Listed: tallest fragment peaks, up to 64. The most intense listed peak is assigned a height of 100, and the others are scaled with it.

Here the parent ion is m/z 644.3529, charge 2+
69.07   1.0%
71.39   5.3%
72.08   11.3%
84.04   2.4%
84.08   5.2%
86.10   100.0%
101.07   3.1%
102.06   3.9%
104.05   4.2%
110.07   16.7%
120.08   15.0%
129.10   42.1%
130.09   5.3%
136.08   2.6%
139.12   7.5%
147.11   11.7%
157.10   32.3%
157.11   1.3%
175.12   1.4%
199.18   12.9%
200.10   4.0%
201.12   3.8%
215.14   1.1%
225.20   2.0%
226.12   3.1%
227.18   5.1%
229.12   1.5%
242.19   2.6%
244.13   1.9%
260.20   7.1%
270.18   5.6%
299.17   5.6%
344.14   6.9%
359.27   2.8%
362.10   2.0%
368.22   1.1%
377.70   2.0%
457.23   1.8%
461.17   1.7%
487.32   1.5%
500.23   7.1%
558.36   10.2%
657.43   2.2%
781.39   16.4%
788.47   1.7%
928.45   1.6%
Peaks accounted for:
147.11	y1 +K
260.20	y2 +L
359.27	y3 +V
487.32	y4 +Q
558.36	y5 +A
657.43	y6 +V
788.47	y7 +M
157.10	b1 +[Carbamyl]-L
270.18	b2 +I
500.23	b4 +DD
130.09	y1-NH3
129.10	a1
242.19	a2
200.10	internal-AQ
201.12	internal-ID-CO
229.12	internal-ID
299.17	internal-VAQ
344.14	internal-IDD
362.10	internal-DDM
461.17	internal-DDMV
72.08	imm(V)
84.04	imm(Q-NH3)
84.08	imm(K-NH3)
86.10	imm(L/I)
101.07	imm(Q)
104.05	imm(M)
First choice: [Carbamyl]-LIDDMVAQVLK (confidence 0.90)
Modified residues: carbamylation on the N-terminus; Chemical formula: C56H98N14O18S; Mass error: +0.6 ppm; Share of listed intensity explained: 73%; From protein: Isocitrate dehydrogenase [NADP], mitochondrial (IDH2, P48735); Protein positions: 289-299; Observed mass: 1286.691 Da

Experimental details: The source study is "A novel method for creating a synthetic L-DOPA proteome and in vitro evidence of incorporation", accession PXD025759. The sample comes from Homo sapiens. Experimental condition: strain: SH-SY5Y; material: cell lysate tryptic digest (pooled, untreated cells); treatment: none (unconverted control digest); dose: none. The sample was digested using trypsin. The peptides were measured on Q Exactive.